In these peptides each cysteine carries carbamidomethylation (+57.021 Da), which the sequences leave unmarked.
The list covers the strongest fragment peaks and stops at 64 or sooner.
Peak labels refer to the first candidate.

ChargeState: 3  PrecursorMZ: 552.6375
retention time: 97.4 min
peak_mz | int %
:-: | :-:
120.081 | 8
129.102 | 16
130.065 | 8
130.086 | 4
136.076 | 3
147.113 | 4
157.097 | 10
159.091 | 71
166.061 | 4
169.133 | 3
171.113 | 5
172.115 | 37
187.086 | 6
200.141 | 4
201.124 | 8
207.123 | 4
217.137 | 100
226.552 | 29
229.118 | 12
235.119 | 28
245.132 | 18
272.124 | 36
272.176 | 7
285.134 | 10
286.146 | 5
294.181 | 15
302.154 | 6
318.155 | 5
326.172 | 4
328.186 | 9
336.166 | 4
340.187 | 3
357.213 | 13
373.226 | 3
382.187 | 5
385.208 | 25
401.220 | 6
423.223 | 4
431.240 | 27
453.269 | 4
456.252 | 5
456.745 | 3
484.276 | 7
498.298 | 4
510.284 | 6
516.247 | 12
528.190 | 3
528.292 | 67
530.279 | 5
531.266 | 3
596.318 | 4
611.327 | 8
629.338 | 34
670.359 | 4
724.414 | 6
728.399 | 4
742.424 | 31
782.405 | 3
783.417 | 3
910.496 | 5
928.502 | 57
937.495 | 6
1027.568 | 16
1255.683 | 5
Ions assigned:
mz,ion
120.081,imm. F
129.102,y_1-H2O
130.086,y_1-NH3
147.113,y_1
157.097,internal-GV
159.091,imm. W
171.113,internal-LG
201.124,internal-DL-CO
207.123,internal-PH-CO
217.137,a_2
229.118,internal-DL
235.119,internal-PH
245.132,b_2
272.124,internal-GVD
285.134,internal-HF
294.181,y_2
302.154,b_3
318.155,internal-TPH-H2O
328.186,internal-VDL
336.166,internal-TPH
373.226,a_4
382.187,internal-PHF
385.208,internal-LGVD
401.220,b_4
431.240,y_3
510.284,y_4-H2O
516.247,b_5
528.292,y_4
611.327,b_6-H2O
629.338,b_6
724.414,y_6-H2O
728.399,b_7
742.424,y_6
910.496,y_7-H2O
928.502,y_7
1027.568,b_9
1255.683,y_10
Plausible peptides: {"MLGVDLVWLTPHFK": "high, 99%"}
Mods: none | Theoretical neutral mass: 1654.8905 Da | Precursor error: +0.1 ppm | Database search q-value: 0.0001 | Protein: Glycosidase (Ferpe_1926, H9UEN2) | Taxon: Fervidobacterium pennivorans

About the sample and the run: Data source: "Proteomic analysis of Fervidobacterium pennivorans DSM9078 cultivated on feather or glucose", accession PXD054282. The sample derives from Fervidobacterium pennivorans DSM 9078. Sample conditions: strain: DSM 9078; genome: CP003260. The protein sample was treated with trypsin for digestion. Which instrument? Orbitrap Exploris 480.